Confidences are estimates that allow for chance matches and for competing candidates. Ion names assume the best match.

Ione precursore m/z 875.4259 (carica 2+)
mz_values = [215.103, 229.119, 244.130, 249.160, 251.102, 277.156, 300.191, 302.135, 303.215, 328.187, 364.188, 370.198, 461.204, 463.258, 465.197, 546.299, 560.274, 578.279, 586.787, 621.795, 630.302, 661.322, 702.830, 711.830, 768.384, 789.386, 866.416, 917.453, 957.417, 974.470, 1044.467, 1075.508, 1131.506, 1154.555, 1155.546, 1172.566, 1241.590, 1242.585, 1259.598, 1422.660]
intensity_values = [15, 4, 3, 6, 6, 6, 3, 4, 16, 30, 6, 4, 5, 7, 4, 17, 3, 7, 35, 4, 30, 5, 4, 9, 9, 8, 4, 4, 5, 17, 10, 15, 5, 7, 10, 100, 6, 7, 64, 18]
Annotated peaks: 303.22 y2+, 546.30 y4+, 661.32 y5+, 789.39 y6+, 917.45 y7+, 974.47 y8+, 1075.51 y9+, 1172.57 y10+, 586.79 y10++, 1259.60 y11+, 630.30 y11++, 1422.66 y12+, 711.83 y12++, 768.38 y13++, 215.10 b2+, 328.19 b3+, 578.28 b5+, 1154.56 y10-H2O+, 1155.55 y10-NH3+, 1241.59 y11-H2O+, 1242.59 y11-NH3+, 621.80 y11-NH3++, 702.83 y12-H2O++, 560.27 b5-H2O+, 300.19 a3+, 866.42 parent-H2O++, 229.12 internal DL, 249.16 internal LY-CO, 251.10 internal YS, 277.16 internal LY, 364.19 internal LYS
Possible peptides:
1. VDLYSPTGQQDQDRK | 0.99
PTMs: none
Theoretical neutral mass: 1748.8329 Da
Share of listed intensity explained: 91%
Bond coverage: 11 of 14
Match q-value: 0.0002
From protein: A-kinase anchor protein 4 (AKAP4, A0A8U0MUB6)
Precursor neutral mass: 1748.837 Da

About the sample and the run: The sample was prepared from Mustela nigripes. Experimental condition: material: semen (pooled by diet group); method: C18 nanoLC 60 min, Orbitrap Exploris 480, data-dependent acquisition. Proteins were proteolysed with trypsin.